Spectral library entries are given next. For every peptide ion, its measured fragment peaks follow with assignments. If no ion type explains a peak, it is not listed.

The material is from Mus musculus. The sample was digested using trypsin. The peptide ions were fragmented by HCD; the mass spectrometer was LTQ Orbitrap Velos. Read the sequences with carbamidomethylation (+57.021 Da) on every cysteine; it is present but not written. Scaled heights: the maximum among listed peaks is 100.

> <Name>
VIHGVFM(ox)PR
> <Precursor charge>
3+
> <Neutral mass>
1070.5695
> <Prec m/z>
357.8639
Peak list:
m/z: 86.097 | I: 99 = L/I immonium
m/z: 110.071 | I: 71 = H immonium
m/z: 112.087 | I: 8 = R-17 immonium
m/z: 120.081 | I: 93 = F immonium
m/z: 158.092 | I: 18 = y1-17
m/z: 175.118 | I: 100 = y1
m/z: 176.119 | I: 8 = y1 isotope
m/z: 185.163 | I: 19 = a2
m/z: 195.085 | I: 24 = HG internal
m/z: 223.155 | I: 10 = IH-28 internal
m/z: 251.149 | I: 22 = IH internal
m/z: 255.145 | I: 24 = y2-17
m/z: 272.172 | I: 87 = y2
m/z: 294.155 | I: 16 = HGV internal
m/z: 308.172 | I: 7 = IHG internal
m/z: 350.221 | I: 13 = b3
m/z: 355.208 | I: 17 = y3-64
m/z: 407.239 | I: 23 = b4
m/z: 419.206 | I: 11 = y3
m/z: 430.213 | I: 8 = y7^2
m/z: 502.274 | I: 17 = y4-64
m/z: 506.310 | I: 15 = b5
m/z: 658.362 | I: 29 = y6-64
m/z: 722.370 | I: 9 = y6
Estimated confidence: very strong, 99%

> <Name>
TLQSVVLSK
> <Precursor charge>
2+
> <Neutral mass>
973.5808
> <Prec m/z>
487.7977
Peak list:
m/z: 72.081 | I: 9 = V immonium
m/z: 74.061 | I: 3 = a1
m/z: 84.045 | I: 7 = Q-17 immonium
m/z: 84.081 | I: 14 = K-17 immonium
m/z: 86.097 | I: 100 = L/I immonium
m/z: 101.071 | I: 10 = Q immonium
m/z: 129.102 | I: 26 = y1-18
m/z: 130.086 | I: 15 = y1-17
m/z: 147.113 | I: 26 = y1
m/z: 173.128 | I: 7 = LS-28 internal
m/z: 183.113 | I: 2 = LS-18 internal
m/z: 187.108 | I: 3 = SV internal
m/z: 187.144 | I: 42 = a2
m/z: 197.129 | I: 6 = b2-18
m/z: 201.124 | I: 5 = LS internal
m/z: 215.139 | I: 43 = b2
m/z: 234.143 | I: 7 = y2
m/z: 286.173 | I: 3 = SVV internal
m/z: 297.153 | I: 3 = QSV-18 internal
m/z: 315.165 | I: 3 = QSV internal
m/z: 347.232 | I: 5 = y3
m/z: 446.292 | I: 3 = y4
m/z: 632.393 | I: 3 = y6
Estimated confidence: very strong, 98%

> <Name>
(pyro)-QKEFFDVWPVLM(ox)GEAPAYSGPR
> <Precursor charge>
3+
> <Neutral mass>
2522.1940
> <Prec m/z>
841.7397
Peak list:
m/z: 175.119 | I: 19 = y1
m/z: 205.063 | I: 11 = M(ox)G internal
m/z: 240.134 | I: 17 = b2
m/z: 255.143 | I: 8 = y2-17
m/z: 261.127 | I: 8 = LM(ox) internal
m/z: 329.192 | I: 7 = y3
m/z: 334.104 | I: 8 = M(ox)GE internal
m/z: 369.174 | I: 15 = b3
m/z: 374.187 | I: 8 = y7^2
m/z: 383.206 | I: 7 = VWP internal
m/z: 399.199 | I: 8 = y4-17
m/z: 416.227 | I: 10 = y4
m/z: 516.245 | I: 13 = b4
m/z: 579.293 | I: 18 = y5
m/z: 650.323 | I: 20 = y6
m/z: 730.354 | I: 10 = y7-17
m/z: 747.379 | I: 100 = y7
m/z: 778.337 | I: 10 = b6
m/z: 818.419 | I: 56 = y8
m/z: 859.394 | I: 9 = b7-18
m/z: 877.400 | I: 15 = b7
m/z: 947.442 | I: 17 = y9
m/z: 1004.480 | I: 63 = y10
m/z: 1063.478 | I: 15 = b8
m/z: 1087.512 | I: 31 = y11-64
m/z: 1200.602 | I: 22 = y12-64
m/z: 1264.590 | I: 8 = y12
Estimated confidence: very strong, 99%

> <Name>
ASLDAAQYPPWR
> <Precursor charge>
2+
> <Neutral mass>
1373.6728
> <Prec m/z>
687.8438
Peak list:
m/z: 101.071 | I: 22 = Q immonium
m/z: 131.082 | I: 12 = a2
m/z: 136.076 | I: 25 = Y immonium
m/z: 159.077 | I: 17 = b2
m/z: 173.129 | I: 18 = SL-28 internal
m/z: 175.119 | I: 42 = y1
m/z: 187.072 | I: 13 = DA internal
m/z: 200.102 | I: 10 = AQ internal
m/z: 201.123 | I: 14 = SL internal
m/z: 229.118 | I: 19 = LD internal
m/z: 254.151 | I: 19 = b3-18
m/z: 264.134 | I: 15 = QY-28 internal
m/z: 292.129 | I: 15 = QY internal
m/z: 300.157 | I: 12 = LDA internal
m/z: 316.150 | I: 22 = SLD internal
m/z: 369.177 | I: 13 = b4-18
m/z: 387.191 | I: 19 = b4
m/z: 440.215 | I: 12 = b5-18
m/z: 441.226 | I: 14 = y3-17
m/z: 538.278 | I: 45 = y4-17
m/z: 555.304 | I: 100 = y4
m/z: 718.368 | I: 41 = y5
m/z: 829.401 | I: 12 = y6-17
m/z: 846.431 | I: 26 = y6
m/z: 917.466 | I: 33 = y7
m/z: 988.501 | I: 23 = y8
m/z: 1103.530 | I: 22 = y9
Estimated confidence: very strong, 99%

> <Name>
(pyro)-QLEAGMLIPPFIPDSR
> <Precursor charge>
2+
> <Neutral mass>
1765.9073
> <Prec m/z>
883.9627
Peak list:
m/z: 158.091 | I: 1 = y1-17
m/z: 175.119 | I: 4 = y1
m/z: 183.077 | I: 2 = EA-18 internal
m/z: 189.068 | I: 1 = GM internal
m/z: 195.112 | I: 1 = PP internal
m/z: 197.128 | I: 3 = a2
m/z: 201.086 | I: 4 = EA internal
m/z: 213.085 | I: 1 = PD internal
m/z: 225.124 | I: 4 = b2
m/z: 245.127 | I: 7 = y2-17
m/z: 258.107 | I: 8 = EAG internal
m/z: 260.105 | I: 2 = AGM internal
m/z: 262.151 | I: 36 = y2
m/z: 326.171 | I: 2 = a3
m/z: 342.181 | I: 8 = PPF internal
m/z: 354.165 | I: 12 = b3
m/z: 358.215 | I: 2 = MLI internal
m/z: 397.209 | I: 2 = a4
m/z: 407.191 | I: 7 = b4-18
m/z: 425.202 | I: 22 = b4
m/z: 454.228 | I: 5 = a5
m/z: 455.264 | I: 10 = IPPF internal
m/z: 457.202 | I: 4 = y4-17
m/z: 464.214 | I: 5 = b5-18
m/z: 464.746 | I: 2 = y8^2
m/z: 474.230 | I: 10 = y4
m/z: 482.224 | I: 100 = b5
m/z: 585.272 | I: 1 = a6
m/z: 587.317 | I: 4 = y5
m/z: 613.266 | I: 10 = b6
m/z: 667.343 | I: 5 = PPFIPD internal
m/z: 734.383 | I: 3 = y6
m/z: 831.433 | I: 5 = y7
m/z: 910.484 | I: 4 = y8-18
m/z: 911.467 | I: 6 = y8-17
m/z: 928.488 | I: 52 = y8
m/z: 1041.576 | I: 5 = y9
m/z: 1154.661 | I: 3 = y10
Estimated confidence: very strong, 99%